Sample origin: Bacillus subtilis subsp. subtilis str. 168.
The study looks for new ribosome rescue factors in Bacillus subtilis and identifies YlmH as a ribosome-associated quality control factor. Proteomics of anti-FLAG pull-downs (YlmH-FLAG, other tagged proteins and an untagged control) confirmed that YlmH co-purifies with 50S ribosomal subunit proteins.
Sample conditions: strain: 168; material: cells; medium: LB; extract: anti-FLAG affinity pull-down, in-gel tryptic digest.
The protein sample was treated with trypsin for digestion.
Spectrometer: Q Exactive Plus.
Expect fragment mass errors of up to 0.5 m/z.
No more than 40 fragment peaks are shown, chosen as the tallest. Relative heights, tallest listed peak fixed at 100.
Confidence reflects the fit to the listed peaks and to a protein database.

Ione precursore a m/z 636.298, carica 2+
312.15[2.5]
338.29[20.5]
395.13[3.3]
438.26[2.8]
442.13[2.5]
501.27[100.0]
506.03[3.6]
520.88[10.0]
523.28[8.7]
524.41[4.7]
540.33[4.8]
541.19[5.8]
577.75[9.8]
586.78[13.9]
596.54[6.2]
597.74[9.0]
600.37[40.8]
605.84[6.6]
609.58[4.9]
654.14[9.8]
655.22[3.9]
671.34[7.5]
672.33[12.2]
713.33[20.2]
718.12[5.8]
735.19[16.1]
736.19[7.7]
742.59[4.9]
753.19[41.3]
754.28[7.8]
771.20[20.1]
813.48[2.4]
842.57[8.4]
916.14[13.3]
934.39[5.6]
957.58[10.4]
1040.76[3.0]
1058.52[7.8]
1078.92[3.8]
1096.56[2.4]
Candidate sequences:
1. [Acetyl]-GNTDELVYYR | 60%
Assignments: y(3)+ = 501.27, b(7)-H2O+ = 753.19, y(4)+ = 600.37, y(2)+ = 338.29, y(5)+ = 713.33, b(7)+ = 771.20, y(9)++ = 586.78, b(6)+ = 672.33, y(7)+ = 957.58, y(8)-H2O++ = 520.88, b(6)-H2O+ = 654.14, y(6)+ = 842.57, y(8)+ = 1058.52, b(5)-H2O+ = 541.19, b(8)+ = 934.39